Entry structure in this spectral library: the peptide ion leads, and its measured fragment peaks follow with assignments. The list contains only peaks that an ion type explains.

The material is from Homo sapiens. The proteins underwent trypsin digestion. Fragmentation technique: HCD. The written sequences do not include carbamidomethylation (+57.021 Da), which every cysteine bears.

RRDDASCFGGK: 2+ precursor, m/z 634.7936
112.088  9 <imm. R-NH3>
120.081  19 <imm. F>
129.102  62 <y1-H2O>
130.086  16 <y1-NH3>
133.043  12 <imm. C(cam)>
147.113  38 <y1>
186.124  6 <y2-H2O>
204.134  20 <y2>
261.156  30 <y3>
272.135  5 <int RD>
313.210  10 <b2>
428.237  12 <b3>
431.188  10 <b7 2+>
504.718  5 <b8 2+>
526.236  13 <b4-NH3>
533.229  13 <b9 2+>
543.262  20 <b4>
561.739  24 <b10 2+>
568.263  6 <y5>
625.788  33 <prec-H2O 2+>
626.283  100 <prec-NH3 2+>
655.295  4 <y6>
726.326  27 <y7>
841.338  15 <y8>
844.334  4 <b7-NH3>
P(correct): 99%

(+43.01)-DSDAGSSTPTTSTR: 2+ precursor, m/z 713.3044
203.066  15 <int SD>
228.060  5 <b2-H2O>
246.072  6 <b2>
274.103  8 <int SDA>
276.166  6 <y2>
331.124  8 <int SDAG>
343.087  44 <b3-H2O>
361.098  42 <b3>
363.197  12 <y3>
414.124  11 <b4-H2O>
432.135  38 <b4>
464.247  7 <y4>
471.145  6 <b5-H2O>
489.156  26 <b5>
548.194  4 <a6>
558.178  7 <b6-H2O>
576.189  9 <b6>
662.345  100 <y6>
763.392  36 <y7>
850.424  56 <y8>
937.455  38 <y9>
976.464  13 <y10-H2O>
994.477  95 <y10>
1065.512  25 <y11>
1180.544  5 <y12>
P(correct): 99%

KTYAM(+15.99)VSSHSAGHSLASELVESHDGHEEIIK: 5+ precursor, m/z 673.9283
110.072  19 <imm. H>
129.103  61 <y1-H2O>
130.087  11 <y1-NH3>
147.113  17 <y1>
260.197  13 <y2>
458.547  16 <b13 3+>
487.558  46 <b14 3+>
525.255  15 <b15 3+>
539.271  11 <y9 2+>
548.932  26 <b16 3+>
582.787  29 <y10 2+>
647.311  21 <y11 2+>
661.126  13 <prec-CH4SO 5+>
661.328  18 <prec-CH4SO 5+ isotope>
661.530  18 <prec-CH4SO 5+ 2nd isotope>
670.528  83 <prec-NH3 5+>
670.726  100 <prec-NH3 5+ isotope>
670.925  89 <prec-NH3 5+ 2nd isotope>
671.124  48 <prec-NH3 5+ 3rd isotope>
687.318  14 <b13 2+>
696.843  36 <y12 2+>
721.830  14 <b14-H2O 2+>
730.835  18 <b14 2+>
753.383  38 <y13 2+>
782.387  11 <y22 3+>
817.909  14 <y14 2+>
825.443  18 <y7>
861.423  67 <y15 2+>
896.941  75 <y16 2+>
930.931  13 <b18 2+>
940.476  18 <y8>
953.486  17 <y17 2+>
1293.602  11 <y11>
P(correct): 99%

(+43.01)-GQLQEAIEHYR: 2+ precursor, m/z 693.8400
101.035  13 <b1>
101.072  22 <imm. Q>
102.055  7 <imm. E>
110.072  41 <imm. H>
136.076  59 <imm. Y>
158.093  6 <y1-NH3>
175.119  43 <y1>
201.099  13 <a2>
229.093  100 <b2>
242.149  12 <int QL>
258.108  7 <int QE>
314.182  6 <a3>
325.150  6 <b3-NH3>
329.147  6 <int QEA>
338.182  11 <y2>
342.177  24 <b3>
458.211  6 <y3-NH3>
475.243  30 <y3>
514.746  7 <y8-NH3 2+>
586.274  6 <y4-H2O>
599.280  9 <b5>
604.283  28 <y4>
717.365  21 <y5>
788.405  45 <y6>
900.419  7 <y7-NH3>
917.447  48 <y7>
1028.487  17 <y8-NH3>
1045.505  34 <y8>
1158.582  14 <y9>
P(correct): 99%

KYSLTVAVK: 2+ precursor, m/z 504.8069
101.108  4 <a1>
129.102  100 <y1-H2O>
130.087  16 <y1-NH3>
136.076  9 <imm. Y>
147.113  29 <y1>
171.114  2 <int VA>
173.129  5 <int SL-CO>
201.124  2 <int SL>
228.171  2 <y2-H2O>
246.181  9 <y2>
264.171  2 <a2>
272.163  2 <int TVA>
274.155  3 <b2-H2O>
275.138  6 <b2-NH3>
292.166  7 <b2>
302.172  2 <int SLT>
317.219  11 <y3>
401.242  2 <int SLTV>
416.284  4 <y4>
495.807  6 <prec-H2O 2+>
496.292  61 <prec-NH3 2+>
517.333  7 <y5>
630.420  6 <y6>
692.401  6 <b6>
699.444  2 <y7-H2O>
717.451  56 <y7>
735.439  3 <a7>
746.404  3 <b7-NH3>
763.435  13 <b7>
844.493  2 <b8-H2O>
862.505  8 <b8>
880.515  50 <y8>
P(correct): 99%

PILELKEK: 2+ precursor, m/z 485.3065
129.103  33 <y1-H2O>
130.087  3 <y1-NH3>
147.114  10 <y1>
183.150  100 <a2>
211.145  30 <b2>
215.141  4 <int LE-CO>
242.187  10 <int LK>
243.135  10 <int LE>
276.156  4 <y2>
324.230  10 <b3>
356.218  4 <int ILE>
404.252  10 <y3>
453.273  5 <b4>
517.337  20 <y4>
628.369  3 <y5-H2O>
646.382  27 <y5>
741.451  3 <y6-H2O>
759.466  100 <y6>
872.550  26 <y7>
P(correct): 99%